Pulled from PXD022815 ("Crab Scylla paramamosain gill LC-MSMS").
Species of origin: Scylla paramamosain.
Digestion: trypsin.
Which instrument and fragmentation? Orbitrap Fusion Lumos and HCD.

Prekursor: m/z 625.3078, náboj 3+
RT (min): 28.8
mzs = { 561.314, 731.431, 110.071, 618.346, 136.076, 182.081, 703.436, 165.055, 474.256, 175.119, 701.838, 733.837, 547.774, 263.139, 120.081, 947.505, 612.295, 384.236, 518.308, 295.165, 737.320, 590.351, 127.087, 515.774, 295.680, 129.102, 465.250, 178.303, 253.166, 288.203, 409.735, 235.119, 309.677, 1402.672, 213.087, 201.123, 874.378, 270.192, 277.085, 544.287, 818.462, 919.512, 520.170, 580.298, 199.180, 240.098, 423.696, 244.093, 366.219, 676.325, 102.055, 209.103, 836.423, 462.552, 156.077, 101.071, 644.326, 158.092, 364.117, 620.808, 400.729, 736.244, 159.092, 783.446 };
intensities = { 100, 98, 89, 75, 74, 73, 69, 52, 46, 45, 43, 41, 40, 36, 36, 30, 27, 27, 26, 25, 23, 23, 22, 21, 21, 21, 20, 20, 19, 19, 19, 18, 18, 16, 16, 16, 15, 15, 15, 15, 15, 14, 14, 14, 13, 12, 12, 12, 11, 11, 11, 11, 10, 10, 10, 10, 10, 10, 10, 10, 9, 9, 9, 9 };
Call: LRNPHISEM[+15.9949]EQDILY
ID confidence: 0.99
Molecular formula: C81H128N22O27S
Calculated mass: 1872.9040 Da
Share of listed intensity explained: 61%
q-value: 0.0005
Taxon: Scylla paramamosain
Measured neutral mass: 1872.902 Da
Cleavage: one end was not made by the enzyme
Annotation:
  101.071 Imm-Q
  102.055 Imm-E
  110.071 Imm-H
  127.087 b_2-NH3^2
  136.076 Imm-Y
  182.081 y_1
  201.123 internal IS
  235.119 internal PH
  244.093 internal QD
  253.166 b_2-NH3
  270.192 b_2
  277.085 internal EM[+15.9949]
  295.165 y_2
  309.677 b_5^2
  364.117 internal SEM[+15.9949]
  366.219 b_6^2
  384.236 b_3
  400.729 b_7-H2O^2
  409.735 b_7^2
  465.250 b_8-H2O^2
  474.256 b_8^2
  520.170 internal M[+15.9949]EQD
  547.774 b_9^2
  590.351 a_5
  612.295 b_10^2
  618.346 b_5
  676.325 b_11^2
  703.436 a_6
  731.431 b_6
  733.837 b_12^2
  818.462 b_7
  919.512 a_8
  947.505 b_8
  1402.672 b_12-CH4SO